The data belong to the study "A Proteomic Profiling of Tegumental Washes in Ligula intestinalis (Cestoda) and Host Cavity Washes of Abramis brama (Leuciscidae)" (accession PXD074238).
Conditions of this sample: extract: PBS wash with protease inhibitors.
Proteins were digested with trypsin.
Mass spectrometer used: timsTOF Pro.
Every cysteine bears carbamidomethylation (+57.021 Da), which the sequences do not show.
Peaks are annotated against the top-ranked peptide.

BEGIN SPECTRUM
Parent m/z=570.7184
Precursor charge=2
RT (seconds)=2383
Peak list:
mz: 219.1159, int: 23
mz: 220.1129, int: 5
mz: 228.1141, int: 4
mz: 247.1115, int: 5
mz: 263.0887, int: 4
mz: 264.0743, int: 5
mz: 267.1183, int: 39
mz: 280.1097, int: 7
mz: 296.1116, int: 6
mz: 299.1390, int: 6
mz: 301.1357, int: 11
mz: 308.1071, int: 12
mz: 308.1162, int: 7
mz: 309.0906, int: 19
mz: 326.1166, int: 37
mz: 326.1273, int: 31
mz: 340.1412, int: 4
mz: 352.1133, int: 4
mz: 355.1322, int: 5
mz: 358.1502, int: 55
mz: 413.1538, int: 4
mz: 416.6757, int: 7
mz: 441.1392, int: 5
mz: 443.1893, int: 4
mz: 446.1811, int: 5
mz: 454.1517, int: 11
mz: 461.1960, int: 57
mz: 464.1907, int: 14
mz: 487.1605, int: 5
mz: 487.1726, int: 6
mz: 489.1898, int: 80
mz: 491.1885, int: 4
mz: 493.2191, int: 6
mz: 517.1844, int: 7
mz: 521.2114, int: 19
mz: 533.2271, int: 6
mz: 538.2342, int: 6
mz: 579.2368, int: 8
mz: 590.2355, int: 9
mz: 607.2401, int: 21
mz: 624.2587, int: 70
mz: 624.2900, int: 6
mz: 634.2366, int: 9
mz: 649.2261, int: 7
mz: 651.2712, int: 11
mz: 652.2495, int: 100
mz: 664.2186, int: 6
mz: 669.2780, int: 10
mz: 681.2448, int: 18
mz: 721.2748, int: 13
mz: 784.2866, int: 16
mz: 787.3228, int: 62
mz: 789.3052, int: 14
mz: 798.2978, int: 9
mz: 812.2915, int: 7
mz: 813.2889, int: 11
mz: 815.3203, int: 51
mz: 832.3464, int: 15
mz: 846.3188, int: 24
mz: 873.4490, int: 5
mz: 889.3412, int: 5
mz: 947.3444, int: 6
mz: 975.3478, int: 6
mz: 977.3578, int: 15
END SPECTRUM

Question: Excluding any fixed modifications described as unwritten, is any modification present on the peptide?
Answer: No, nothing to report.

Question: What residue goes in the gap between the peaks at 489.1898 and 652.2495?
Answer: Gap 163.0597: tyrosine (Y), residue mass 163.0633.

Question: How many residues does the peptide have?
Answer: 8 residues long.

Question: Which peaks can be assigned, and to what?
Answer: y2 = 326.1166; y5 = 789.3052; y6 = 846.3188; y7 = 977.3578; b4 = 489.1898; b5 = 652.2495; b6 = 815.3203; b7 = 975.3478; y2-18 = 308.1071; b5-18 = 634.2366; a2 = 267.1183; a4 = 461.1960; a5 = 624.2587; a6 = 787.3228; int. MGH = 326.1273; int. GHY = 358.1502; int. HYY = 464.1907; int. YYC = 487.1605; int. GHYY = 521.2114

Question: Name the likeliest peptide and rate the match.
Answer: YMGHYYCF - firm

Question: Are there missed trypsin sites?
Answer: None present.

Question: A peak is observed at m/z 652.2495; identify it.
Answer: m/z 652.2495 corresponds to b5, i.e. the first 5 residues (YMGHY), charge 1+.

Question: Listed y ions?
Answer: y2, y5, y6 and y7.